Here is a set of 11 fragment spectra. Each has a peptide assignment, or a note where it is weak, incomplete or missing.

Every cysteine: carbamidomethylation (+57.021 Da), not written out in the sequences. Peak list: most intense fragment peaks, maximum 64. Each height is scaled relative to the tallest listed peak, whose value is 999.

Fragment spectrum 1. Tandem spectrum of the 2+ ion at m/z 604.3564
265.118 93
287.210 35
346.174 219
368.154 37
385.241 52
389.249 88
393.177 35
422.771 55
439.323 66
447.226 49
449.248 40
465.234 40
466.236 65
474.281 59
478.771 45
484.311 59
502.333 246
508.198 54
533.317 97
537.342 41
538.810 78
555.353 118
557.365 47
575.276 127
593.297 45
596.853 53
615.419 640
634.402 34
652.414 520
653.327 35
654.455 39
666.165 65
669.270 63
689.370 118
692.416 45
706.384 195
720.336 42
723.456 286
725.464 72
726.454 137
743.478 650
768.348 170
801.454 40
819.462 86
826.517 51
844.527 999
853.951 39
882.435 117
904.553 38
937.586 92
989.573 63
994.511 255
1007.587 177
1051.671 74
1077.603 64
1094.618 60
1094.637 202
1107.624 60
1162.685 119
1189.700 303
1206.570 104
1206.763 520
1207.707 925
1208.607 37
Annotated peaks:
389.249	y2+ +K[hydroxyisobutyryl]R
502.333	y3+ +L
615.419	y4+ +L
743.478	y5+ +Q
844.527	y6+ +T
422.771	y6++
1007.587	y7+ +Y
1094.618	y8+ +S
465.234	b4+
593.297	b5+ +Q
706.384	b6+ +L
819.462	b7+ +L
726.454	y5-NH3+
826.517	y6-H2O+
989.573	y7-H2O+
1077.603	y8-NH3+
538.810	y8-H2O++
346.174	b3-H2O+
447.226	b4-H2O+
575.276	b5-H2O+
801.454	b7-H2O+
1207.707	precursor+
265.118	internal YT
393.177	internal YTQ
Hits:
1) LSYTQLLK[hydroxyisobutyryl]R [0.90]
PTMs: hydroxyisobutyrylation on K8
Calculated monoisotopic mass: 1206.6972 Da
Share of listed intensity explained: 54%

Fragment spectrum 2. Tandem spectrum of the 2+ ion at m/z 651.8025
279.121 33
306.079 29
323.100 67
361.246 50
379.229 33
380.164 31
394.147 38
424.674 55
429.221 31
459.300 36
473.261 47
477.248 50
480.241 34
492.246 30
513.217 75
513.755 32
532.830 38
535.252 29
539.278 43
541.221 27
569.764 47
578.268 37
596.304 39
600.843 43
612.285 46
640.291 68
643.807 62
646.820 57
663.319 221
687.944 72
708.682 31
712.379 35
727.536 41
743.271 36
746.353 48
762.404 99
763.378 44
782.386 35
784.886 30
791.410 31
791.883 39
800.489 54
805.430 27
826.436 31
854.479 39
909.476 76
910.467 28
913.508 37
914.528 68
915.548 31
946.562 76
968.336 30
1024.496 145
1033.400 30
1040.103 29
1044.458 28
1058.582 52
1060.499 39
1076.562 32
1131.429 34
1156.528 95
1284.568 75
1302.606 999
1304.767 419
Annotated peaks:
663.319	y4+
762.404	y5+ +V
909.476	y6+ +F
1024.496	y7+ +D
578.268	y8++ +M
279.121	b2+ +FM
394.147	b3+ +D
541.221	b4+ +F
640.291	b5+ +V
569.764	y8-NH3++
Hits:
1) FMDFVCK[hydroxyisobutyryl]NR [0.90]
PTMs: hydroxyisobutyrylation on K7
Calculated monoisotopic mass: 1301.5897 Da
Share of listed intensity explained: 18%

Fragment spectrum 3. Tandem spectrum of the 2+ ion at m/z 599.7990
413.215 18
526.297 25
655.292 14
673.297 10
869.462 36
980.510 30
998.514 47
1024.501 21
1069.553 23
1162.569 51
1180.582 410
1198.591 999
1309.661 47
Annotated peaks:
413.215	y3+ +HEK
526.297	y4+ +L
869.462	y6+ +K[hydroxyisobutyryl]E
998.514	y7+ +E
1069.553	y8+ +A
673.297	b5+
980.510	y7-H2O+
655.292	b5-H2O+
1198.591	precursor+
Hits:
1) EAEK[hydroxyisobutyryl]ELHEK [0.35]
2) something unlisted [0.65]

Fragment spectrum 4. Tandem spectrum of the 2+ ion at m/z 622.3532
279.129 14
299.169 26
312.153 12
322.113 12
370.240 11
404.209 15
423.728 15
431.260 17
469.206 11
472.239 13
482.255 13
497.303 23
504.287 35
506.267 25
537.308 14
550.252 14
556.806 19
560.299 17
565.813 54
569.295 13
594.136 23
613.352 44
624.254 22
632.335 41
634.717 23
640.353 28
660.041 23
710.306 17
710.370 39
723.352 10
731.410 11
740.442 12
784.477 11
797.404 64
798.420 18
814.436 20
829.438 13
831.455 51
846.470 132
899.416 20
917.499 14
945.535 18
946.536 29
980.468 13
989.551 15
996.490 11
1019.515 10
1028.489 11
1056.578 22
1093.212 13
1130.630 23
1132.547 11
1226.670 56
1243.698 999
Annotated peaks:
504.287	y4+
632.335	y5+ +Q
846.470	y6+ +K[hydroxyisobutyryl]
945.535	y7+ +V
537.308	y8++ +Q
1130.630	y9+ +G
565.813	y9++
299.169	b3+ +IGQ
740.442	b6+ +VK[hydroxyisobutyryl]Q
829.438	y6-NH3+
1056.578	y8-NH3+
556.806	y9-H2O++
613.352	precursor-H2O++
1243.698	precursor+
472.239	internal K[hydroxyisobutyryl]QE
Hits:
1) IGQVK[hydroxyisobutyryl]QELSR [0.90]
PTMs: hydroxyisobutyrylation on K5
Calculated monoisotopic mass: 1242.6932 Da
Share of listed intensity explained: 65%

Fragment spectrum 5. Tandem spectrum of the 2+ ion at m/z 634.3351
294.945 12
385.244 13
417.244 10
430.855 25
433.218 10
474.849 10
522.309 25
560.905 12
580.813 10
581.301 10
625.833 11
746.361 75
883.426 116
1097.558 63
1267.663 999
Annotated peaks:
417.244	y3+ +LER
746.361	y6+ +AEE
883.426	y7+ +H
1097.558	y8+ +K[hydroxyisobutyryl]
385.244	b3+ +AVK[hydroxyisobutyryl]
1267.663	precursor+
Hits:
1) AVK[hydroxyisobutyryl]HAEELER [0.40]
2) something unlisted [0.60]

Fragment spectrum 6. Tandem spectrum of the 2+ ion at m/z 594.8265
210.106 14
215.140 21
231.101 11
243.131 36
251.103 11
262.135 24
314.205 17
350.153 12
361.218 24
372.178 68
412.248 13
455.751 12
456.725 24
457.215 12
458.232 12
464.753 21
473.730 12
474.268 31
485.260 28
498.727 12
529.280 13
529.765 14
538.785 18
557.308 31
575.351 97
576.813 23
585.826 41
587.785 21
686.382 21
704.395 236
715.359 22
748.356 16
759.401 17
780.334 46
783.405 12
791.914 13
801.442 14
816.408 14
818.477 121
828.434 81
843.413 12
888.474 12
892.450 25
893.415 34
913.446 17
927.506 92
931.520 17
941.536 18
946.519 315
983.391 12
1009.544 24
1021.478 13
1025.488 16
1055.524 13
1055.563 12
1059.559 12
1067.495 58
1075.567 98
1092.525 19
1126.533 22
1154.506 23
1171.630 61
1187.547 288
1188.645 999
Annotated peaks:
361.218	y3+ +VSR
575.351	y4+ +K[hydroxyisobutyryl]
704.395	y5+ +E
946.519	y7+ +EL
1075.567	y8+ +E
243.131	b2+ +LE
372.178	b3+ +E
485.260	b4+ +L
828.434	b6+ +EK[hydroxyisobutyryl]
927.506	b7+ +V
686.382	y5-H2O+
464.753	y7-H2O++
529.280	y8-H2O++
529.765	y8-NH3++
455.751	b7-NH3++
215.140	a2+
585.826	precursor-H2O++
1188.645	precursor+
Hits:
1) LEELEK[hydroxyisobutyryl]VSR [0.90]
PTMs: hydroxyisobutyrylation on K6
Calculated monoisotopic mass: 1187.6398 Da
Share of listed intensity explained: 63%

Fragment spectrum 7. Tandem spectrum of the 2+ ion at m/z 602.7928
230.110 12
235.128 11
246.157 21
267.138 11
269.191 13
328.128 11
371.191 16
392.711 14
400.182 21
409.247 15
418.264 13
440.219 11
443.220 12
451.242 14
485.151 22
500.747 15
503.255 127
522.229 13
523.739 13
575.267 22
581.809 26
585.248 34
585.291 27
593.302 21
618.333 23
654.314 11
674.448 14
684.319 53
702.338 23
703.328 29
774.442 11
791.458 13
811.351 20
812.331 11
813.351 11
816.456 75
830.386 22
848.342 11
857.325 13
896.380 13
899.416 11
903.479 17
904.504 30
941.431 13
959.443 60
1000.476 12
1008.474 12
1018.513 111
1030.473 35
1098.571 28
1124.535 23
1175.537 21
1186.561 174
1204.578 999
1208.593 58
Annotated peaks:
246.157	y2+ +AR
503.255	y4+ +QE
816.456	y6+ +K[hydroxyisobutyryl]V
903.479	y7+ +S
1018.513	y8+ +D
702.338	b6+
830.386	b7+ +Q
959.443	b8+ +E
1030.473	b9+ +A
585.291	y5-NH3+
500.747	y8-H2O++
585.248	b5-H2O+
684.319	b6-H2O+
813.351	b7-NH3+
941.431	b8-H2O+
1204.578	precursor+
Hits:
1) GEDSK[hydroxyisobutyryl]VQEAR [0.90]
PTMs: hydroxyisobutyrylation on K5
Calculated monoisotopic mass: 1203.5731 Da
Share of listed intensity explained: 66%

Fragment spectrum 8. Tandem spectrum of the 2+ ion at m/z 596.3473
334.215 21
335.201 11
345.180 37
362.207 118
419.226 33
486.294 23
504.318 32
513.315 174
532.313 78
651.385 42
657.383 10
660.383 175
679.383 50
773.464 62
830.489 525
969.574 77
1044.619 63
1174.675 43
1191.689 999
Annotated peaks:
513.315	y5+
660.383	y6+ +F
773.464	y7+ +L
830.489	y8+ +G
1044.619	y9+ +K[hydroxyisobutyryl]
362.207	b2+ +FK[hydroxyisobutyryl]
419.226	b3+ +G
532.313	b4+ +L
679.383	b5+ +F
345.180	b2-NH3+
334.215	a2+
504.318	a4+
651.385	a5+
1191.689	precursor+
Hits:
1) FK[hydroxyisobutyryl]GLFPAGIR [0.90]
PTMs: hydroxyisobutyrylation on K2
Calculated monoisotopic mass: 1190.6812 Da
Share of listed intensity explained: 94%

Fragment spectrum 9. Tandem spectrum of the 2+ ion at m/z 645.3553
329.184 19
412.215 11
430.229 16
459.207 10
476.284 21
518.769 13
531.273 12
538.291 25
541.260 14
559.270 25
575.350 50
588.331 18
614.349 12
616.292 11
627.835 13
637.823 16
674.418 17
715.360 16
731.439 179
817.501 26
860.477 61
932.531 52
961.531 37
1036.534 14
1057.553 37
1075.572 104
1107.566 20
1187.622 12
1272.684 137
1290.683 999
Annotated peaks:
476.284	y3+ +K[hydroxyisobutyryl]SR
575.350	y4+ +V
674.418	y5+ +V
731.439	y6+ +G
860.477	y7+ +E
961.531	y8+ +T
1075.572	y9+ +N
538.291	y9++
329.184	b3+ +TLN
430.229	b4+ +T
559.270	b5+ +E
616.292	b6+ +G
715.360	b7+ +V
1057.553	y9-H2O+
412.215	b4-H2O+
541.260	b5-H2O+
531.273	a5+
Hits:
1) TLNTEGVVK[hydroxyisobutyryl]SR [0.85]
2) something unlisted [0.15]
PTMs: hydroxyisobutyrylation on K9
Calculated monoisotopic mass: 1288.6987 Da
Share of listed intensity explained: 33%

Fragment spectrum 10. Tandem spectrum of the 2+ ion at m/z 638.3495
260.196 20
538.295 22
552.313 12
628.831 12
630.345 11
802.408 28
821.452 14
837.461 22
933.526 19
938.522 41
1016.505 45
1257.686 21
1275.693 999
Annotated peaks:
260.196	y2+ +IK
837.461	y7+
938.522	y8+ +T
538.295	y9++ +H
552.313	b4+
802.408	b6+ +SY
1016.505	b8+ +VD
1275.693	precursor+
Hits:
1) K[Lactyl]HTLSYVDIK [0.40]
2) something unlisted [0.60]

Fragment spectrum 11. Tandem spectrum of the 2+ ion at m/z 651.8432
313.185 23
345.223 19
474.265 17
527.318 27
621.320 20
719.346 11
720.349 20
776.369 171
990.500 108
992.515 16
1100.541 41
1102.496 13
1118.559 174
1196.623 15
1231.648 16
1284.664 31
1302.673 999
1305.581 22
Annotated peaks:
345.223	y3+ +VAR
474.265	y4+ +E
719.346	y6+ +NM
776.369	y7+ +G
990.500	y8+ +K[hydroxyisobutyryl]
1118.559	y9+ +Q
1231.648	y10+ +I
313.185	b3+ +AIQ
527.318	b4+ +K[hydroxyisobutyryl]
1100.541	y9-H2O+
1302.673	precursor+
Hits:
1) AIQK[hydroxyisobutyryl]GNMEVAR [0.90]
PTMs: hydroxyisobutyrylation on K4
Calculated monoisotopic mass: 1301.6762 Da
Share of listed intensity explained: 92%

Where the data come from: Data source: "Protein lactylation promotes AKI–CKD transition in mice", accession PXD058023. The sample analysed here came from Mus musculus. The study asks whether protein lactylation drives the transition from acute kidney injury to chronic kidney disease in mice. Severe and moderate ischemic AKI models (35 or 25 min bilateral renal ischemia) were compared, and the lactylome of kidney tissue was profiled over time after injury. The protease here was trypsin. Spectra from timsTOF Pro. Multiply charged fragments may be listed at their singly charged m/z, since the data were charge-deconvoluted.